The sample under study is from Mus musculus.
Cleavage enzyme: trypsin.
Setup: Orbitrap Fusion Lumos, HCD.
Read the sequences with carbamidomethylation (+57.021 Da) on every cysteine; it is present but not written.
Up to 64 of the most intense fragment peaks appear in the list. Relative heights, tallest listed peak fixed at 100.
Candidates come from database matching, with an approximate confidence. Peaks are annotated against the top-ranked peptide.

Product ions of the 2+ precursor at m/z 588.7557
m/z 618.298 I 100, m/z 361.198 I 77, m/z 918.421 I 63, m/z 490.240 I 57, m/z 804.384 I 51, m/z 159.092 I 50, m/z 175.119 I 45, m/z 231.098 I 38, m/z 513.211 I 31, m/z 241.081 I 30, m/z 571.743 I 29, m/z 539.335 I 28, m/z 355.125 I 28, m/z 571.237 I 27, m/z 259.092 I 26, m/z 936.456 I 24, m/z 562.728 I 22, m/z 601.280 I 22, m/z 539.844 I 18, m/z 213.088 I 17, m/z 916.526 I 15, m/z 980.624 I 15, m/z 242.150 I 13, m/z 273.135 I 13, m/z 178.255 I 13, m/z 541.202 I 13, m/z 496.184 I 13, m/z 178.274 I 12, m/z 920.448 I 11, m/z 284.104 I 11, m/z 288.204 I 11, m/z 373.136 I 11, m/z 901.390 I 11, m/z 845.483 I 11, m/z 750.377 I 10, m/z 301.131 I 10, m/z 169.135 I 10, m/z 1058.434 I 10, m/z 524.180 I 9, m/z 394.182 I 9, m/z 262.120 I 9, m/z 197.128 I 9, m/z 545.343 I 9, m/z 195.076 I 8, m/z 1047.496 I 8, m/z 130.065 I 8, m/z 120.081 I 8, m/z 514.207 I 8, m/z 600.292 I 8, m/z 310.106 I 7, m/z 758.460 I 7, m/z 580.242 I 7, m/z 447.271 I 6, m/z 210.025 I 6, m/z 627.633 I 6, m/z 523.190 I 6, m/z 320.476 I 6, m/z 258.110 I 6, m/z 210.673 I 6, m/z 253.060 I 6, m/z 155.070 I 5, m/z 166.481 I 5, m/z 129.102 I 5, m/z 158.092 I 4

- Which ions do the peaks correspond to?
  [(158.092, "y1-NH3"), (159.092, "imm(W)"), (175.119, "y1"), (231.098, "a2"), (241.081, "b2-H2O"), (258.110, "internal QE"), (259.092, "b2"), (273.135, "internal NW-CO"), (301.131, "internal NW"), (355.125, "b3-H2O"), (361.198, "y2"), (373.136, "b3"), (394.182, "y5-NH3++"), (490.240, "y3"), (541.202, "b4-H2O"), (580.242, "parent-NH3++"), (600.292, "y4-H2O"), (618.298, "y4"), (804.384, "y5"), (901.390, "y6-NH3"), (918.421, "y6")]

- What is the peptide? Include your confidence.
  EENWQEWR - 0.99

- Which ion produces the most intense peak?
  The ion y4 accounts for m/z 618.298: the last 4 residues (QEWR), charge 1+.

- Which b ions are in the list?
  b2 and b3.

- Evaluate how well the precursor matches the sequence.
  The m/z should be 588.7571 in theory, so the error is -2.3 ppm.

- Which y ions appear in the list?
  y1, y2, y3, y4, y5 and y6.